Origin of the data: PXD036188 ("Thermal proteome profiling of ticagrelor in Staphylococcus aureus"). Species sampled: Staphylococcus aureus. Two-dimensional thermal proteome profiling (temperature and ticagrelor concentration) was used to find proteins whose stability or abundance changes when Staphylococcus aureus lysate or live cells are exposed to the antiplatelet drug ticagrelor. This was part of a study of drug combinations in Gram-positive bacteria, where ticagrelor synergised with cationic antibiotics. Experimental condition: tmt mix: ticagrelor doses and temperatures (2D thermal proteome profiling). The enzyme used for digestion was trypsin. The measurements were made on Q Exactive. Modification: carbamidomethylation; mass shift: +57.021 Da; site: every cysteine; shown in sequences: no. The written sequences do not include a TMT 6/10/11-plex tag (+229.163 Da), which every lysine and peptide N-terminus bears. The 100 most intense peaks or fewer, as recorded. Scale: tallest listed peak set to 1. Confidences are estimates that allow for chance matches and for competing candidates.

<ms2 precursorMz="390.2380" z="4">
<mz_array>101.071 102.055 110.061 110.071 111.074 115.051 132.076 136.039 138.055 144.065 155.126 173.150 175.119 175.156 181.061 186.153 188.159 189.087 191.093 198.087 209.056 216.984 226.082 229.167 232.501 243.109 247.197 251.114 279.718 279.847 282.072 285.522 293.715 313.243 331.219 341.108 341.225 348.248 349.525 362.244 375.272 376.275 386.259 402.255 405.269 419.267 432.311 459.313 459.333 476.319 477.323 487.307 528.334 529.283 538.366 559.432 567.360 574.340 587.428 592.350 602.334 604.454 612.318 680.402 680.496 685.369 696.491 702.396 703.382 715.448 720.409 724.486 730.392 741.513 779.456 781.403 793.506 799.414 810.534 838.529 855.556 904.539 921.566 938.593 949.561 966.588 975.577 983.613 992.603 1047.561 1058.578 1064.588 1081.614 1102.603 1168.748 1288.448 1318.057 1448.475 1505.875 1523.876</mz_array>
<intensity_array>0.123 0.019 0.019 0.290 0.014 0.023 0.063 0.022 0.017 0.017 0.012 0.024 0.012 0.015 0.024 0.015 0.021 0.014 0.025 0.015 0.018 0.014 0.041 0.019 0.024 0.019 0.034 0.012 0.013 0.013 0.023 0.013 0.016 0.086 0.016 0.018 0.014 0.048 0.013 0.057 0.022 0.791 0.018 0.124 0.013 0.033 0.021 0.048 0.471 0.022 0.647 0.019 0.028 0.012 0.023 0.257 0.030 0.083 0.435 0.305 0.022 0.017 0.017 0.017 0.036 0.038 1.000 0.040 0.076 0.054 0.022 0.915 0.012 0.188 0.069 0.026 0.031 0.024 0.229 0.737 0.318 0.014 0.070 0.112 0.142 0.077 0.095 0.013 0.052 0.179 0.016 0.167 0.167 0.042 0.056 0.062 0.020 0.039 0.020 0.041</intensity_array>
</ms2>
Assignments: 376.275 = y1 +K, 477.323 = y2 +T, 592.350 = y3 +D, 720.409 = y4 +Q, 587.428 = b1 +K, 724.486 = b2 +H, 838.529 = b3 +N, 966.588 = b4 +Q, 1081.614 = b5 +D, 459.313 = y2-H2O, 574.340 = y3-H2O, 702.396 = y4-H2O, 703.382 = y4-NH3, 949.561 = b4-NH3, 1064.588 = b5-NH3, 559.432 = a1, 696.491 = a2, 810.534 = a3, 938.593 = a4, 243.109 = int(NQ), 101.071 = immonium Q, 110.071 = immonium H, 111.074 = immonium H 13C
Candidate sequences:
* KHNQDTK, 0.99
Modifications: only the fixed ones
Elemental formula: C59[13C]12H119N16[15N]3O19
Intensity explained: 67%
Bond coverage: 6 of 6
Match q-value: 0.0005
Neutral mass: 1556.923 Da